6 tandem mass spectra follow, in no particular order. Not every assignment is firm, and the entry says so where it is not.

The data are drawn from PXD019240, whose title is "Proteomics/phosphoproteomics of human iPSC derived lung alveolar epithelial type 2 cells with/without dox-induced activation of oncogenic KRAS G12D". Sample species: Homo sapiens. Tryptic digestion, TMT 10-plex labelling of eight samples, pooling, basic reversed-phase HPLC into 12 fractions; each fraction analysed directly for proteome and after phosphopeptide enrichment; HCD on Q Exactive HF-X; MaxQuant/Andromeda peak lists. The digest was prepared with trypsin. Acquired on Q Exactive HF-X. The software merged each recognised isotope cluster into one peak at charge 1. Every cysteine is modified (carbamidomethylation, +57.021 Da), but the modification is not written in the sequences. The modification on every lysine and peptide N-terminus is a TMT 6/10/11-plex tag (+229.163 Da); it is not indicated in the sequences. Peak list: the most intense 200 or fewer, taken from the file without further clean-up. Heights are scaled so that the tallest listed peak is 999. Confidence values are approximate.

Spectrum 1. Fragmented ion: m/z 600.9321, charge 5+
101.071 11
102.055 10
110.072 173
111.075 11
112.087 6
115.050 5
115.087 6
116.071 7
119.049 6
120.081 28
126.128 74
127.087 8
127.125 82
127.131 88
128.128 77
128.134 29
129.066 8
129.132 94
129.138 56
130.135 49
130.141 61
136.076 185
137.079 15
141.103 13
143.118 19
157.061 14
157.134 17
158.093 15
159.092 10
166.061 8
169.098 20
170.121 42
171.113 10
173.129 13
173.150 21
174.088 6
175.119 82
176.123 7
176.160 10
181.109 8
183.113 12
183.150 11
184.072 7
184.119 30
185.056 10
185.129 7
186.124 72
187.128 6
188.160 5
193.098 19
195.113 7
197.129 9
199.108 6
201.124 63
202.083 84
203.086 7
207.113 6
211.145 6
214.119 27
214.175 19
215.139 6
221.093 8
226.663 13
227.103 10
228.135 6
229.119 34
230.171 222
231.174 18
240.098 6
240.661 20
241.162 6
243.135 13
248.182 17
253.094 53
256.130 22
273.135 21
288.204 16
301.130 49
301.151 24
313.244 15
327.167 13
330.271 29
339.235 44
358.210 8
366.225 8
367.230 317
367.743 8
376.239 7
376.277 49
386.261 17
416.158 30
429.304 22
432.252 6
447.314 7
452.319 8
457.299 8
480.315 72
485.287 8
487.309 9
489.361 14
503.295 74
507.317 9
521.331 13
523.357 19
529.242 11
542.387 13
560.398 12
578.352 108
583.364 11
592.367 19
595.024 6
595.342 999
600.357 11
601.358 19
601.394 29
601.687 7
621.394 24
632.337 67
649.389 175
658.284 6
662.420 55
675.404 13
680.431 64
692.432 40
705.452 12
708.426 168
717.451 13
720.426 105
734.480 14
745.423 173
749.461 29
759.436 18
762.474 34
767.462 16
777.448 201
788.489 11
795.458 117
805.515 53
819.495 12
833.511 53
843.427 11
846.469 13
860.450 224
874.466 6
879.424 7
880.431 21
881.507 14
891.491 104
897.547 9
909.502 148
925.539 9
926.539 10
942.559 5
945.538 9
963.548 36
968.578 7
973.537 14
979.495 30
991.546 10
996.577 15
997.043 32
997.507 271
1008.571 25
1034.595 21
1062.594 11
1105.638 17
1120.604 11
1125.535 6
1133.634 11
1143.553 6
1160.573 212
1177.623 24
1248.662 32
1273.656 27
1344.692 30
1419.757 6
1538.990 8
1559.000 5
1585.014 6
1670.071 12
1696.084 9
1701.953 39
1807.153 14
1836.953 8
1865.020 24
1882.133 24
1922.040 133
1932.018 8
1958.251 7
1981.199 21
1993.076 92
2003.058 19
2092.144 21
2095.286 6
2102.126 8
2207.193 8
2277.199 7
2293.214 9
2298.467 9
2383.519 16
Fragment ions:
- 595.342: b3
- 367.230: b1
- 997.507: y8
- 860.450: y7
- 230.171: intact tag
- 1160.573: y9
- 777.448: b5-H2O
- 136.076: immonium Y
- 649.389: internal AGYK
- 110.072: immonium H
- 745.423: y6
- 708.426: b4
- 909.502: b6
- 1922.040: y14
- 795.458: b5
- 578.352: internal GYK
- 891.491: b6-H2O
- 129.132: reporter ion
- 1993.076: y15
- 127.131: reporter ion
- 202.083: internal SN
- 175.119: y1
- 127.125: reporter ion
- 128.128: reporter ion
- 503.295: y4
- 126.128: reporter ion
- 480.315: b2
- 186.124: internal NV-CO
- 632.337: y5
- 680.431: a4
- 201.124: internal LS
- 130.141: reporter ion
- 129.138: reporter ion
- 253.094: internal HD
- 301.130: internal YH
- 130.135: reporter ion
- 339.235: a1
- 1701.953: y12
- 229.119: internal LD
- 997.043: y15^2
- 184.119: b1^2
- 1344.692: y11
- 416.158: internal YHD
- 979.495: y8-H2O
- 128.134: reporter ion
- 1273.656: y10
- 214.119: internal NV
- 1008.571: b7
- 1865.020: y13
- 301.151: internal SNV
- 429.304: internal KA
- 2092.144: y16
- 273.135: internal YH-CO
- 240.661: b2^2
- 143.118: internal VA-CO
- 592.367: internal YKA
- 193.098: internal GY-CO
- 231.174: intact tag 13C
- 157.134: internal AI-CO
- 767.462: a5
- 288.204: y2
- 158.093: y1-NH3
- 137.079: immonium Y 13C
- 881.507: a6
- 173.129: internal LS-CO
- 521.331: internal YK
- 542.387: internal KAI
- 243.135: internal LE
- 183.113: internal LS-H2O
- 705.452: internal YKAI
- 843.427: y7-NH3
- 111.075: immonium H 13C
- 101.071: immonium Q
- 529.242: internal IYHD
- 171.113: internal VA
- 991.546: b7-NH3
- 102.055: immonium E
- 2293.214: y18
- 221.093: internal GY
- 485.287: y4-H2O
- 452.319: a2
- 358.210: y3-NH3
- 129.066: internal AG
- 203.086: internal SN 13C
- 184.072: internal SN-H2O
- 185.129: internal AI
- 176.123: y1 13C
- 228.135: internal VAG
- 215.139: internal LE-CO
- 174.088: internal SN-CO
- 112.087: immonium R-NH3
- 241.162: b2^2 13C
- 1143.553: y9-NH3
- 187.128: internal NV-CO 13C
Ranking:
1. HLDLSNVAGYKAIYHDLEQSIR (almost certain)
Modifications: only the fixed ones; Protein match: Protein kinase C and casein kinase substrate in neurons protein 2 (PACSIN2, Q9UNF0)

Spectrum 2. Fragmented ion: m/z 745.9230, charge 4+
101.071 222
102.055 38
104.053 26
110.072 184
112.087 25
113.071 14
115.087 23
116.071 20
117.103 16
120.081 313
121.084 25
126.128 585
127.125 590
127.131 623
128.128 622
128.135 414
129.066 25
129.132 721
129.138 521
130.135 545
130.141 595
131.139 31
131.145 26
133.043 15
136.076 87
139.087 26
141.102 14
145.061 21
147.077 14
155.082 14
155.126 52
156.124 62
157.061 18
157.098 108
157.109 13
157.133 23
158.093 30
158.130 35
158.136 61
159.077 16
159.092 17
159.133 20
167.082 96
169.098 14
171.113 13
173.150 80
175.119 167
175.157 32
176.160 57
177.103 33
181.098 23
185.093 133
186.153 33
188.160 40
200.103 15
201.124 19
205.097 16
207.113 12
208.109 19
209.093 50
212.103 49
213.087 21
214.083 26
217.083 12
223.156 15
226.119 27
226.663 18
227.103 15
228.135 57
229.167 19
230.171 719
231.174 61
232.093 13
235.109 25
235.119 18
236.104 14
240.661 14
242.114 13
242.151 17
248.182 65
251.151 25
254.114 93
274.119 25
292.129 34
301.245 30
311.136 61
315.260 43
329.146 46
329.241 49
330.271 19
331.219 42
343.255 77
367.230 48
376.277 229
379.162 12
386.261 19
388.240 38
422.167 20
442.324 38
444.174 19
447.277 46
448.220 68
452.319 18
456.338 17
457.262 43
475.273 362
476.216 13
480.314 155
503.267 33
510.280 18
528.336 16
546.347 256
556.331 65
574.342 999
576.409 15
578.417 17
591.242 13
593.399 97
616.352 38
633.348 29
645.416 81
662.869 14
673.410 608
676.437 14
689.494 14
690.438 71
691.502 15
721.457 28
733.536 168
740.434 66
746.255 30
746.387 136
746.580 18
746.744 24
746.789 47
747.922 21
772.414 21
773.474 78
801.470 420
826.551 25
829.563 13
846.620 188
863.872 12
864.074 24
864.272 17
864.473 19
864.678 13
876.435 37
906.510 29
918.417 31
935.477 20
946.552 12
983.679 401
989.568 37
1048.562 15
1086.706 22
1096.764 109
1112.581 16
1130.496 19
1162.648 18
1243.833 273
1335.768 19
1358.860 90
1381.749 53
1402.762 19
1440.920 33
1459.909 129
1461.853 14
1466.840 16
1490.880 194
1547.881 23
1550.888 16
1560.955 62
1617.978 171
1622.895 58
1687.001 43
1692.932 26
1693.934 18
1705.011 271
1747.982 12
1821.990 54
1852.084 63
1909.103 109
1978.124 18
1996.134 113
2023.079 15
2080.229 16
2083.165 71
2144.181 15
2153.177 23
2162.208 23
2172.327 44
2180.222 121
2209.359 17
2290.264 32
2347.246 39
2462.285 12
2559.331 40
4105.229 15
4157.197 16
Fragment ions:
- 574.342: b4
- 129.132: reporter ion
- 230.171: intact tag
- 127.131: reporter ion
- 128.128: reporter ion
- 673.410: b5
- 130.141: reporter ion
- 127.125: reporter ion
- 126.128: reporter ion
- 130.135: reporter ion
- 129.138: reporter ion
- 801.470: b6
- 128.135: reporter ion
- 983.679: y4
- 475.273: b3
- 120.081: immonium F
- 1243.833: y6
- 1705.011: y11
- 546.347: a4
- 376.277: y1
- 101.071: immonium Q
- 846.620: y3
- 110.072: immonium H
- 1617.978: y10
- 733.536: y2
- 185.093: internal PS
- 1459.909: y8
- 2180.222: y16
- 1996.134: y14
- 1096.764: y5
- 1909.103: y13
- 157.098: internal PS-CO
- 167.082: internal PS-H2O
- 1358.860: y7
- 645.416: a5
- 773.474: a6
- 2083.165: y15
- 556.331: b4-H2O
- 1852.084: y12
- 1560.955: y9
- 231.174: intact tag 13C
- 228.135: internal VQ
- 447.277: a3
- 329.146: internal PSSG
- 1687.001: y11-H2O
- 457.262: b3-H2O
- 331.219: b1
- 388.240: b2
- 989.568: y14-H2O^2
- 292.129: internal SGF
- 177.103: internal GF-CO
- 2290.264: y17-H2O
- 131.139: reporter ion
- 721.457: y8-H2O^2
- 226.119: internal QP
- 131.145: reporter ion
- 214.083: internal SSG-H2O
- 274.119: internal SGF-H2O
- 251.151: internal IH
- 121.084: immonium F 13C
- 235.109: internal FS
- 2162.208: y16-H2O
- 145.061: internal GS
- 1978.124: y14-H2O
- 159.077: internal GT
- 205.097: internal GF
- 1112.581: b10-NH3
- 223.156: internal IH-CO
- 232.093: internal SSG
- 476.216: internal PSSGF
- 207.113: internal FS-CO
- 379.162: internal SSGF
- 217.083: internal TD
Ranking:
1. TGSVVQPSSGFSGTTDFIHLKK (almost certain)
Modifications: only the fixed ones; Protein match: Probable JmjC domain-containing histone demethylation protein 2C (JMJD1C, Q15652)

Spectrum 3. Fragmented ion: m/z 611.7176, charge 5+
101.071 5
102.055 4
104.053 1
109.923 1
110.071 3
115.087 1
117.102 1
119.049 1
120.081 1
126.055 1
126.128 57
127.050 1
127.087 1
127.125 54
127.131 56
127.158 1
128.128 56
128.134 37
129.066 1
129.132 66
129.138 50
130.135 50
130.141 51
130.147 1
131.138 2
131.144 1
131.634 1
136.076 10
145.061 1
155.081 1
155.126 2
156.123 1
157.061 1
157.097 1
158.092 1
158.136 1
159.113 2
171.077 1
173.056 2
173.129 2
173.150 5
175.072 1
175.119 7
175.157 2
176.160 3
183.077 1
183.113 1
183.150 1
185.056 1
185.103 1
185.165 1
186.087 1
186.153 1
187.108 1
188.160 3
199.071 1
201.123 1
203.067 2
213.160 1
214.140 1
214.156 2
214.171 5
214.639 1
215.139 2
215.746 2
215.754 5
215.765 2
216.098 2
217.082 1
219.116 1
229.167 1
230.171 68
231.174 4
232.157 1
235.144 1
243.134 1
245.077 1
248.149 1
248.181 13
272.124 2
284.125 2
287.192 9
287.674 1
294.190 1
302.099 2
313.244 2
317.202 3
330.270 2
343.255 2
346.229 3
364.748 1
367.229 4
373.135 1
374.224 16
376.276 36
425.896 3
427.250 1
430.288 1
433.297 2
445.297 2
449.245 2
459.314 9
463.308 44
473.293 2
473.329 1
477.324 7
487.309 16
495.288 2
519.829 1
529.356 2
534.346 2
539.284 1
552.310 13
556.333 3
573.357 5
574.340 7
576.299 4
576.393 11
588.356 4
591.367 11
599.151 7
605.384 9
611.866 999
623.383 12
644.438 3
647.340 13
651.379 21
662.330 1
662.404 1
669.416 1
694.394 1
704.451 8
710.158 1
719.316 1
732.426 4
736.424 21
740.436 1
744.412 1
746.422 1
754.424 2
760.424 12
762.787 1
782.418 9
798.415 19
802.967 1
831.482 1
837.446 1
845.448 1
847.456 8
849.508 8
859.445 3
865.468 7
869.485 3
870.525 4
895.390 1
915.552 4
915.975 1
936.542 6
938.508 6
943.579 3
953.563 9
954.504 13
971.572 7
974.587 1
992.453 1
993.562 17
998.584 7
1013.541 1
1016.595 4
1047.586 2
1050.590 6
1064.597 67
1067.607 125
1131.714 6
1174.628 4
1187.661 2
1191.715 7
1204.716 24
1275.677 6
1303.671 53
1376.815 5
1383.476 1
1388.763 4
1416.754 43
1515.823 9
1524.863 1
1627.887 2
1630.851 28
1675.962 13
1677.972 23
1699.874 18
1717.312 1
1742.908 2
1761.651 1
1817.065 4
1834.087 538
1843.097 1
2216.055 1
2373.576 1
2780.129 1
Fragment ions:
- 230.171: intact tag
- 129.132: reporter ion
- 126.128: reporter ion
- 128.128: reporter ion
- 127.131: reporter ion
- 127.125: reporter ion
- 130.141: reporter ion
- 130.135: reporter ion
- 129.138: reporter ion
- 463.308: y2
- 128.134: reporter ion
- 376.276: y1
- 651.379: b4
- 798.415: b5
- 552.310: b3
- 954.504: b7
- 623.383: a4
- 591.367: y3
- 136.076: immonium Y
- 574.340: y3-NH3
- 101.071: immonium Q
- 573.357: y3-H2O
- 367.229: b1
- 231.174: intact tag 13C
- 102.055: immonium E
- 110.071: immonium H
- 1742.908: b12
- 1627.887: b11
- 131.138: reporter ion
- 449.245: b6^2
- 445.297: y2-H2O
- 495.288: b2
- 104.053: immonium M
- 287.674: y3-NH3^2
- 131.144: reporter ion
- 248.149: b2^2
- 662.404: y4
- 232.157: y2^2
- 130.147: reporter ion
Ranking:
1. HQGVM[+15.9949]VGMGQKDSYVGDEAQSK (about even)
2. HQGVMVGM[+15.9949]GQKDSYVGDEAQSK (about even)
The site of the modification is ambiguous.

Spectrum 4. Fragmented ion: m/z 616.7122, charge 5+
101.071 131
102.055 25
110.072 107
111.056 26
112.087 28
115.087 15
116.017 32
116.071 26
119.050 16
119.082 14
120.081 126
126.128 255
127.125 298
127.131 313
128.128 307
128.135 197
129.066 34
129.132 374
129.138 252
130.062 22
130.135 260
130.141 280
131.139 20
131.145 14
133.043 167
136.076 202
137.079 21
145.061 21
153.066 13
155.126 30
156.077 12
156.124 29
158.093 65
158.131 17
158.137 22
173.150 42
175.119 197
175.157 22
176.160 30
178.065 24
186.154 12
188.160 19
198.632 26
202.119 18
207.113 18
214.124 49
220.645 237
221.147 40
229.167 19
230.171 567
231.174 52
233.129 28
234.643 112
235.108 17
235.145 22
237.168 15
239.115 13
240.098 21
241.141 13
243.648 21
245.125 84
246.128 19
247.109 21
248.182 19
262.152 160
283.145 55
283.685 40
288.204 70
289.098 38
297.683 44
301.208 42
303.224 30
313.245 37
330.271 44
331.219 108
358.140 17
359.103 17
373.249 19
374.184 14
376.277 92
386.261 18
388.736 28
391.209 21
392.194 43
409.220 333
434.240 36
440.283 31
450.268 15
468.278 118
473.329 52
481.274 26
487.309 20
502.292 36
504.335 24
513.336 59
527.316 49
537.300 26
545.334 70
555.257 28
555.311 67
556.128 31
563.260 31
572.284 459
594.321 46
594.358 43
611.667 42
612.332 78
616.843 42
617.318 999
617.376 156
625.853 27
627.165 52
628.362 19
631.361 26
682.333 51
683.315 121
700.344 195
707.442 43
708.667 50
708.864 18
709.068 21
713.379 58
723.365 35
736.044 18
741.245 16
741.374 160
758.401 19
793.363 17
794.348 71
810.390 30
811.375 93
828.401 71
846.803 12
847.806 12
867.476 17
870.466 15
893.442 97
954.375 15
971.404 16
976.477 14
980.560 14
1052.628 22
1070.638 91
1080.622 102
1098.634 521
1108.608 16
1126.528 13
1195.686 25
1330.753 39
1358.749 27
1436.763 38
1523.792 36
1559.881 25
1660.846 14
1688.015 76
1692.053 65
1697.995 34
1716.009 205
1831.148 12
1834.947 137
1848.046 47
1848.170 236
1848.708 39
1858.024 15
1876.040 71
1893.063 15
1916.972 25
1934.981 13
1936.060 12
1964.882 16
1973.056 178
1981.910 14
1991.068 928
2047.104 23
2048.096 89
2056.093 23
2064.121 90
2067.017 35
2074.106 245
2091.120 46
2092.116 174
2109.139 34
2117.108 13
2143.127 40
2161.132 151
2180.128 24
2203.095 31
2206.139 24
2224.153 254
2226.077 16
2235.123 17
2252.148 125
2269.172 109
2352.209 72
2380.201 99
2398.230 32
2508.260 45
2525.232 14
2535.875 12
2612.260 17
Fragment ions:
- 1991.068: b11
- 230.171: intact tag
- 1098.634: b6
- 572.284: y4
- 129.132: reporter ion
- 409.220: y3
- 127.131: reporter ion
- 128.128: reporter ion
- 127.125: reporter ion
- 130.141: reporter ion
- 130.135: reporter ion
- 126.128: reporter ion
- 2224.153: a13
- 129.138: reporter ion
- 2074.106: b12-H2O
- 1716.009: b9
- 136.076: immonium Y
- 175.119: y1
- 128.135: reporter ion
- 700.344: y5
- 1973.056: b11-H2O
- 2092.116: b12
- 133.043: immonium C(cam)
- 741.374: b5
- 262.152: y2
- 101.071: immonium Q
- 120.081: immonium F
- 2252.148: b13
- 683.315: y5-NH3
- 468.278: b2
- 234.643: b2^2
- 331.219: b1
- 110.072: immonium H
- 1080.622: b6-H2O
- 2380.201: b14
- 893.442: internal PYKCD
- 811.375: y6-NH3
- 1070.638: a6
- 2064.121: a12
- 245.125: y2-NH3
- 612.332: b4
- 1688.015: a9
- 2352.209: a14
- 828.401: y6
- 1876.040: b10
- 555.311: b3
- 158.093: y1-NH3
- 713.379: a5
- 231.174: intact tag 13C
- 682.333: y5-H2O
- 527.316: a3
- 1848.046: a10
- 594.321: b4-H2O
- 2508.260: b15
- 392.194: y3-NH3
- 1330.753: a8
- 289.098: internal CQ
- 723.365: b5-H2O
- 1697.995: b9-H2O
- 440.283: a2
- 303.224: a1
- 810.390: y6-H2O
- 555.257: y4-NH3
- 112.087: immonium R-NH3
- 1358.749: b8
- 631.361: internal SGEK
- 537.300: b3-H2O
- 1195.686: b7
- 102.055: immonium E
- 235.145: b2^2 13C
- 137.079: immonium Y 13C
- 145.061: internal SG
- 391.209: y3-H2O
- 131.139: reporter ion
- 487.309: internal EK
- 246.128: y2-NH3 13C
- 207.113: internal FS-CO
- 2235.123: b13-NH3
- 235.108: internal FS
- 2612.260: y17
- 971.404: y7-NH3
- 1964.882: y13-NH3
- 1858.024: b10-H2O
- 450.268: b2-H2O
- 131.145: reporter ion
- 1981.910: y13
- 2525.232: y16
Ranking:
1. THSGEKPYKCDTCQQYFSR (almost certain)
Modifications: only the fixed ones; Protein match: Zinc finger protein 281 (ZNF281, Q9Y2X9)

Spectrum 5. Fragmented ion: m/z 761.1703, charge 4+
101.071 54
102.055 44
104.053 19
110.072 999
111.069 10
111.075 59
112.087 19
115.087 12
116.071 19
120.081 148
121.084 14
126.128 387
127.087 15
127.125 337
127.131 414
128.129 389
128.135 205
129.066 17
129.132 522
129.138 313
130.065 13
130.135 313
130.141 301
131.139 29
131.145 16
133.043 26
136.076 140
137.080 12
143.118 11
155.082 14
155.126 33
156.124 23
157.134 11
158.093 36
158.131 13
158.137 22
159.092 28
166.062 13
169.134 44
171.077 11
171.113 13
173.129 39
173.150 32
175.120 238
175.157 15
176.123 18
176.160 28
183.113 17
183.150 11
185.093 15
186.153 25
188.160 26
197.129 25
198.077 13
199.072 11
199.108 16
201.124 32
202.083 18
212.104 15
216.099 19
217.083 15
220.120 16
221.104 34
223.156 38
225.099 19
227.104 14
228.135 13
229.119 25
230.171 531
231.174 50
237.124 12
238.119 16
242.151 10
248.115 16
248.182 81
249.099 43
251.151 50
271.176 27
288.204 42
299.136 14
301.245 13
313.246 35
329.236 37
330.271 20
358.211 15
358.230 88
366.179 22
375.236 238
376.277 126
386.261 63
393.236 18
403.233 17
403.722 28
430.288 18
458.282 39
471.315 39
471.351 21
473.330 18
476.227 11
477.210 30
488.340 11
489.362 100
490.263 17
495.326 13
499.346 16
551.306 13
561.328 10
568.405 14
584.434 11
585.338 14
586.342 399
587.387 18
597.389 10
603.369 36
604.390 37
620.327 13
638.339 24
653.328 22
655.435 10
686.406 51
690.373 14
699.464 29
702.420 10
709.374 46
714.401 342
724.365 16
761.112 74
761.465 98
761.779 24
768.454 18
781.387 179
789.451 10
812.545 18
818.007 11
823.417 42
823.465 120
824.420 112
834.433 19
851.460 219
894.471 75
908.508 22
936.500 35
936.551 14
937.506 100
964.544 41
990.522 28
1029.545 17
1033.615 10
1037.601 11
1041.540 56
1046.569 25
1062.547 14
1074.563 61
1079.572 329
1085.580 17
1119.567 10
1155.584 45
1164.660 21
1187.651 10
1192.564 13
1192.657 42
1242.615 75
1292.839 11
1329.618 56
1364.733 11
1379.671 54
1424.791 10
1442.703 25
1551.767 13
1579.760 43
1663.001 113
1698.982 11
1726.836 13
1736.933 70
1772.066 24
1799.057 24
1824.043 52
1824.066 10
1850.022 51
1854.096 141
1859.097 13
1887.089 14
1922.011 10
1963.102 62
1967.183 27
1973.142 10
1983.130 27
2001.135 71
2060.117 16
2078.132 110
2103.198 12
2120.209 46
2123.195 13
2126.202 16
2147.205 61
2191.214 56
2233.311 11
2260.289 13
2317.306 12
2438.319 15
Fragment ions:
- 110.072: immonium H
- 230.171: intact tag
- 129.132: reporter ion
- 127.131: reporter ion
- 586.342: b3
- 128.129: reporter ion
- 126.128: reporter ion
- 714.401: b4
- 127.125: reporter ion
- 1079.572: b7
- 129.138: reporter ion
- 130.135: reporter ion
- 130.141: reporter ion
- 175.120: y1
- 375.236: y3
- 851.460: b5
- 128.135: reporter ion
- 781.387: y7
- 120.081: immonium F
- 136.076: immonium Y
- 823.465: a5
- 1663.001: b10
- 2078.132: y16
- 358.230: b1
- 1242.615: y11
- 894.471: y8
- 2001.135: b13
- 1736.933: y13
- 1963.102: y15
- 111.075: immonium H 13C
- 1041.540: y9
- 2191.214: y17
- 101.071: immonium Q
- 1379.671: y12
- 1850.022: y14
- 686.406: a4
- 231.174: intact tag 13C
- 251.151: internal HL
- 1155.584: y10
- 288.204: y2
- 1192.657: b8
- 964.544: b6
- 471.315: b2
- 173.129: internal SI-CO
- 223.156: internal HL-CO
- 158.093: y1-NH3
- 201.124: internal SI
- 131.139: reporter ion
- 699.464: internal DLLK
- 1983.130: b13-H2O
- 271.176: y2-NH3
- 229.119: internal LD
- 366.179: internal HLD
- 653.328: y5
- 471.351: internal LK
- 1164.660: a8
- 225.099: internal HS
- 834.433: b5-NH3
- 112.087: immonium R-NH3
- 202.083: internal SN
- 176.123: y1 13C
- 183.113: internal SI-H2O
- 490.263: y4
- 129.066: internal GA
- 724.365: y6
- 131.145: reporter ion
- 2060.117: y16-H2O
- 358.211: y3-NH3
- 2438.319: y19-H2O
- 936.551: a6
- 1062.547: b7-NH3
- 1887.089: b12
- 121.084: immonium F 13C
- 1859.097: a12
- 171.113: internal LG
- 495.326: internal KH
- 237.124: y4-NH3^2
- 137.080: immonium Y 13C
- 143.118: internal LG-CO
- 584.434: internal LLK
- 242.151: internal LGA
- 1973.142: a13
Ranking:
1. QLDQHLDLLKHSNFLGAYDSIR (almost certain)
Modifications: only the fixed ones; Protein match: Laminin subunit beta-2 (LAMB2, P55268)

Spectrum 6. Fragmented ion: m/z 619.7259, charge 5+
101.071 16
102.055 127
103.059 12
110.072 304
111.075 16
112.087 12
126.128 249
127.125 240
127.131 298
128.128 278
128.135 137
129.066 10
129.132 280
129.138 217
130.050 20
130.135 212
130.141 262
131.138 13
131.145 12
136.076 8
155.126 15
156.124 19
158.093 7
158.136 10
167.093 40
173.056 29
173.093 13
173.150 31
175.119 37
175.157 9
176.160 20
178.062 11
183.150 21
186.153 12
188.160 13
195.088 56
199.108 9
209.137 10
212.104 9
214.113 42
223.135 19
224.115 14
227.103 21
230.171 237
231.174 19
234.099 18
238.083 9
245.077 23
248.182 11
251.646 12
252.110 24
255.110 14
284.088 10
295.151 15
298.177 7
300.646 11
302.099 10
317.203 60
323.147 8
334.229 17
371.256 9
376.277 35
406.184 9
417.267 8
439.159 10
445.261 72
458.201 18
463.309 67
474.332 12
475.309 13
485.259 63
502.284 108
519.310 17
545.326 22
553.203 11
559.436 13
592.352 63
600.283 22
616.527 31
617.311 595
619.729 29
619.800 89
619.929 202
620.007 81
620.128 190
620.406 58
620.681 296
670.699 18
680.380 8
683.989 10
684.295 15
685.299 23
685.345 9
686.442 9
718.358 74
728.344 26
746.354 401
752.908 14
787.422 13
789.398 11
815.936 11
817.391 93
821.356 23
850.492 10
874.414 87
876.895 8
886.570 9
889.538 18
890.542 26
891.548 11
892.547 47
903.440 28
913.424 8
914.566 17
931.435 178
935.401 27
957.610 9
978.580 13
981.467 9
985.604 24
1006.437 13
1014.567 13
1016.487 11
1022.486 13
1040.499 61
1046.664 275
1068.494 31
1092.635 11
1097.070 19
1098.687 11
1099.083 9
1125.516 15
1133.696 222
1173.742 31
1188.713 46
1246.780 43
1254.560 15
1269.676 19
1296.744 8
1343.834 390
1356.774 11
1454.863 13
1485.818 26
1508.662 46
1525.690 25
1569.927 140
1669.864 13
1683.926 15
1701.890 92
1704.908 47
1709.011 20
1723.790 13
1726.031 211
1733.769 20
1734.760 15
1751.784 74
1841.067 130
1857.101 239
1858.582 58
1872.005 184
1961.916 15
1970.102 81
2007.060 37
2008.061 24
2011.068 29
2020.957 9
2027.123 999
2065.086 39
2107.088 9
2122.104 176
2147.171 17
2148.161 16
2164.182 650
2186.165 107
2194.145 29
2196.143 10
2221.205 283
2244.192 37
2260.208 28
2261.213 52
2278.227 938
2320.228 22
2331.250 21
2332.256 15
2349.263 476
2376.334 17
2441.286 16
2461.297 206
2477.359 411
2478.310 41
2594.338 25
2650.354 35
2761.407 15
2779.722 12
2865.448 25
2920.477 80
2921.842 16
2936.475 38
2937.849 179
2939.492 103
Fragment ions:
- 2027.123: y14
- 2278.227: y17
- 2164.182: y15
- 617.311: b4
- 2349.263: y18
- 746.354: b5
- 1343.834: y8
- 110.072: immonium H
- 127.131: reporter ion
- 2221.205: y16
- 129.132: reporter ion
- 128.128: reporter ion
- 1046.664: y5
- 130.141: reporter ion
- 126.128: reporter ion
- 127.125: reporter ion
- 230.171: intact tag
- 1133.696: y6
- 129.138: reporter ion
- 130.135: reporter ion
- 1726.031: y11
- 2461.297: y19-NH3
- 931.435: b8
- 1569.927: y10
- 128.135: reporter ion
- 1841.067: y12
- 102.055: immonium E
- 502.284: b3
- 817.391: b6
- 874.414: b7
- 1970.102: y13
- 718.358: a5
- 1751.784: b15
- 445.261: b2
- 463.309: y2
- 592.352: y3
- 485.259: b3-NH3
- 1040.499: a9
- 317.203: b1
- 195.088: internal GH
- 2261.213: y17-NH3
- 1508.662: b13-NH3
- 1246.780: y7
- 2478.310: y19
- 167.093: internal GH-CO
- 376.277: y1
- 2650.354: y21
- 1068.494: b9
- 619.729: precursor^5
- 173.056: internal GD
- 2260.208: y17-H2O
- 903.440: a8
- 728.344: b5-H2O
- 1525.690: b13
- 252.110: internal GGH
- 245.077: internal DE
- 685.299: b12^2
- 600.283: b4-NH3
- 2331.250: y18-H2O
- 227.103: internal PE
- 1709.011: y11-NH3
- 1733.769: b15-H2O
- 231.174: intact tag 13C
- 458.201: internal GEDR
- 2147.171: y15-NH3
- 111.075: immonium H 13C
- 2148.161: y15-NH3 13C
- 101.071: immonium Q
- 1125.516: b10
- 2332.256: y18-H2O 13C
- 1961.916: b17
- 1254.560: b11
- 1734.760: b15-H2O 13C
- 2761.407: y22-NH3
- 1723.790: a15
- 1454.863: y9-H2O
- 475.309: y4^2
- 131.138: reporter ion
- 131.145: reporter ion
- 103.059: immonium E 13C
- 112.087: immonium R-NH3
- 789.398: a6
- 284.088: internal GDE-H2O
- 302.099: internal GDE
- 129.066: internal AG
- 439.159: internal HGED
- 199.108: internal PE-CO
- 981.467: b17^2
- 913.424: b8-H2O
- 323.147: internal AGGH
- 417.267: a2
- 298.177: internal PLS
Ranking:
1. SQGDEAGGHGEDRPEPLSPKESK (almost certain)
Modifications: only the fixed ones; Protein match: Opioid growth factor receptor (OGFR, Q9NZT2)